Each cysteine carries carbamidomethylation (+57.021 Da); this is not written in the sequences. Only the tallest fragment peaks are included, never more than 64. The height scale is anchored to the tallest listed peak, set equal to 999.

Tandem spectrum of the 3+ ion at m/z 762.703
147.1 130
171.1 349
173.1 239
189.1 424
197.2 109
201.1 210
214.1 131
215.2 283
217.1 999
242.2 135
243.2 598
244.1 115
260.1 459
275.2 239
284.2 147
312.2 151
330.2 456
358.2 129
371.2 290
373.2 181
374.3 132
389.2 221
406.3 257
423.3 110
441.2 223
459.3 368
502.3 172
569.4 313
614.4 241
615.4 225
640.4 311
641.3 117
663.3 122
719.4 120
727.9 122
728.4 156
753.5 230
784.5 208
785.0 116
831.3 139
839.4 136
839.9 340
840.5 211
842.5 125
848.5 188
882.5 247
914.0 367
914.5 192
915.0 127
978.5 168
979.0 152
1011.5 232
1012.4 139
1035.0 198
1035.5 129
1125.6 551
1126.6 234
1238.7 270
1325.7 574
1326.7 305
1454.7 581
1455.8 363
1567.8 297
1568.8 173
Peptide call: TDLEMQIESLNEELAYMKK isolated at M+1
P(correct): 0.80
Lower-ranked matches: TDLEMQ(deam)IESLNEELAYMKK (prob. 0.05)
Measured neutral mass: 2285.087 Da (M+1 peak)
Assignments (top candidate):
147.1 130 y1
171.1 349 unknown
173.1 239 unknown
189.1 424 a2
197.2 109 unknown
201.1 210 unknown
214.1 131 unknown
215.2 283 unknown
217.1 999 b2
242.2 135 unknown
243.2 598 unknown
244.1 115 unknown
260.1 459 unknown
275.2 239 y2
284.2 147 unknown
312.2 151 b3-H2O
330.2 456 b3
358.2 129 unknown
371.2 290 unknown
373.2 181 unknown
374.3 132 unknown
389.2 221 y3-NH3
406.3 257 y3
423.3 110 unknown
441.2 223 b4-H2O
459.3 368 b4
502.3 172 unknown
569.4 313 y4
614.4 241 unknown
615.4 225 unknown
640.4 311 y5
641.3 117 y5 isotope
663.3 122 y11++
719.4 120 unknown
727.9 122 y12++
728.4 156 unknown
753.5 230 y6
784.5 208 y13++
785.0 116 unknown
831.3 139 b7
839.4 136 unknown
839.9 340 unknown
840.5 211 unknown
842.5 125 unknown
848.5 188 y14++
882.5 247 y7
914.0 367 y15++
914.5 192 unknown
915.0 127 unknown
978.5 168 y16++
979.0 152 unknown
1011.5 232 y8
1012.4 139 y8 isotope
1035.0 198 y17++
1035.5 129 unknown
1125.6 551 y9
1126.6 234 y9 isotope
1238.7 270 y10
1325.7 574 y11
1326.7 305 y11 isotope
1454.7 581 y12
1455.8 363 y12 isotope
1567.8 297 y13
1568.8 173 y13 isotope

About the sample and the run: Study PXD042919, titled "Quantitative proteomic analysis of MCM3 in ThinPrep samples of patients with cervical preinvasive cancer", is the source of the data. The sample under study is from Homo sapiens. Sample details: material: cervical cytology cells (ThinPrep liquid-based sample); method: Orbitrap Fusion, DDA. Proteins were digested with trypsin. Low-resolution MS/MS; allow 0.5 m/z on fragment masses.